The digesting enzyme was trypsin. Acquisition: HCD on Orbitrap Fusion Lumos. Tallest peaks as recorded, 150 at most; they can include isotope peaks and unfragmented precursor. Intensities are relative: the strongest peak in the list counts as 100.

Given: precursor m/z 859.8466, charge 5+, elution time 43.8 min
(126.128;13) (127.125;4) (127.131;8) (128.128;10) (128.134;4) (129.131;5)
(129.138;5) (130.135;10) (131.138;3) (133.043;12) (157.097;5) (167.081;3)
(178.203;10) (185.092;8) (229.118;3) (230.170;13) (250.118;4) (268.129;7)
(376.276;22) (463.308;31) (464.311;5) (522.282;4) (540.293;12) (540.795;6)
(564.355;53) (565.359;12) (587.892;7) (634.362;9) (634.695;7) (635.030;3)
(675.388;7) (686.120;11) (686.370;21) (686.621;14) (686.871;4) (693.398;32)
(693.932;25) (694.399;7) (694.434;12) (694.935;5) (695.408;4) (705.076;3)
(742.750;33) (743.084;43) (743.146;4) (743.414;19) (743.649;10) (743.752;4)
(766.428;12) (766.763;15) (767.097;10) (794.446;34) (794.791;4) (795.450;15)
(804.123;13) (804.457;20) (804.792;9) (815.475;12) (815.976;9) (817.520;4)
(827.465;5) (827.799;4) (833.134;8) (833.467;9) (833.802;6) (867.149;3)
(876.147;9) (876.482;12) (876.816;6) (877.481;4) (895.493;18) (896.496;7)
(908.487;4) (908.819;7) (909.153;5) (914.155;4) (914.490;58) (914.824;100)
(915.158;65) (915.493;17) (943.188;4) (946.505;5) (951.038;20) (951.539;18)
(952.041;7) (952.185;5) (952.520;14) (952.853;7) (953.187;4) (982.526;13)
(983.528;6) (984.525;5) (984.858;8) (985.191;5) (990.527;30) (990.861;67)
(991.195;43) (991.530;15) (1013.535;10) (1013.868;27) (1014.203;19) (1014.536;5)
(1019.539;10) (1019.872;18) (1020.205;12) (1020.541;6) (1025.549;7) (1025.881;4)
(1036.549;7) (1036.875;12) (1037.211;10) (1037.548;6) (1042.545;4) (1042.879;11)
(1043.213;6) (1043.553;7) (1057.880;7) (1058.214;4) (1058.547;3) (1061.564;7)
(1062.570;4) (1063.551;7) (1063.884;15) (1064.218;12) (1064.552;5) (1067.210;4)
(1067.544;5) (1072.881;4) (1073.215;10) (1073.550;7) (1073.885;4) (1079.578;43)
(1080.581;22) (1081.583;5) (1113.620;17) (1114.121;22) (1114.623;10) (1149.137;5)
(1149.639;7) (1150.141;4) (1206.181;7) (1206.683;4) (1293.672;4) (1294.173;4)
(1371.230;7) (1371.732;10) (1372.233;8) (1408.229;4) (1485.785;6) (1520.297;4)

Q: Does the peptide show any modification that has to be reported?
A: Yes; a TMT 6/10/11-plex tag on the N-terminus, a TMT 6/10/11-plex tag on K1, a TMT 6/10/11-plex tag on K4, carbamidomethylation on C22 and a TMT 6/10/11-plex tag on K30.

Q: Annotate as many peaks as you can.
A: 126.128: tag reporter; 127.125: tag reporter; 127.131: tag reporter; 128.128: tag reporter; 128.134: tag reporter; 129.131: tag reporter; 129.138: tag reporter; 130.135: tag reporter; 131.138: tag reporter; 133.043: immonium C(cam); 157.097: internal PS-CO; 167.081: internal PS-H2O; 185.092: internal PS; 229.118: internal ID; 230.170: tag ion; 376.276: y(1); 463.308: y(2); 464.311: y(2) isotope; 540.293: y(8)^2+; 540.795: y(8)^2+ isotope; 564.355: y(3); 565.359: y(3) isotope; 587.892: b(4)^2+; 634.362: b(10)^3+; 634.695: b(10)^3+ isotope; 635.030: b(10)^3+ 2nd isotope; 675.388: y(4)-H2O; 693.398: y(4); 693.932: b(6)^2+; 694.399: y(4) isotope; 694.434: b(6)^2+ isotope; 694.935: b(6)^2+ 2nd isotope; 695.408: y(4) 2nd isotope; 742.750: b(13)^3+; 743.084: b(13)^3+ isotope; 743.414: b(13)^3+ 2nd isotope; 743.752: b(13)^3+ 3rd isotope; 766.428: b(14)^3+; 766.763: b(14)^3+ isotope; 767.097: b(14)^3+ 2nd isotope; 794.446: y(5); 795.450: y(5) isotope; 804.123: b(15)^3+; 804.457: b(15)^3+ isotope; 804.792: b(15)^3+ 2nd isotope; 815.475: b(8)^2+; 815.976: b(8)^2+ isotope; 817.520: b(3); 833.134: b(16)^3+; 833.467: b(16)^3+ isotope; 833.802: b(16)^3+ 2nd isotope; 876.147: b(17)^3+; 876.482: b(17)^3+ isotope; 876.816: b(17)^3+ 2nd isotope; 895.493: y(6); 896.496: y(6) isotope; 914.490: b(18)^3+; 914.824: b(18)^3+ isotope; 915.158: b(18)^3+ 2nd isotope; 915.493: b(18)^3+ 3rd isotope; 951.038: b(10)^2+; 951.539: b(10)^2+ isotope; 952.041: b(10)^2+ 2nd isotope; 952.185: b(19)^3+; 952.520: b(19)^3+ isotope; 952.853: b(19)^3+ 2nd isotope; 953.187: b(19)^3+ 3rd isotope; 982.526: y(7); 983.528: y(7) isotope; 984.525: y(7) 2nd isotope; 990.527: b(20)^3+; 990.861: b(20)^3+ isotope; 991.195: b(20)^3+ 2nd isotope; 991.530: b(20)^3+ 3rd isotope; 1019.539: b(21)^3+; 1019.872: b(21)^3+ isotope; 1020.205: b(21)^3+ 2nd isotope; 1020.541: b(21)^3+ 3rd isotope; 1061.564: y(8)-H2O; 1062.570: y(8)-H2O isotope; 1072.881: b(22)^3+; 1073.215: b(22)^3+ isotope; 1073.550: b(22)^3+ 2nd isotope; 1073.885: b(22)^3+ 3rd isotope; 1079.578: y(8); 1080.581: y(8) isotope; 1081.583: y(8) 2nd isotope; 1113.620: b(13)^2+; 1114.121: b(13)^2+ isotope; 1114.623: b(13)^2+ 2nd isotope; 1149.137: b(14)^2+; 1149.639: b(14)^2+ isotope; 1150.141: b(14)^2+ 2nd isotope; 1371.230: b(18)^2+; 1371.732: b(18)^2+ isotope; 1372.233: b(18)^2+ 2nd isotope; 1520.297: b(21)-NH3^2+

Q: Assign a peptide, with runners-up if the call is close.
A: [TMT6plex]-K[TMT6plex]TEK[TMT6plex]PDQDRDPIDALSEDLDSC[Carbamidomethyl]PSTTETSK[TMT6plex] (near certain)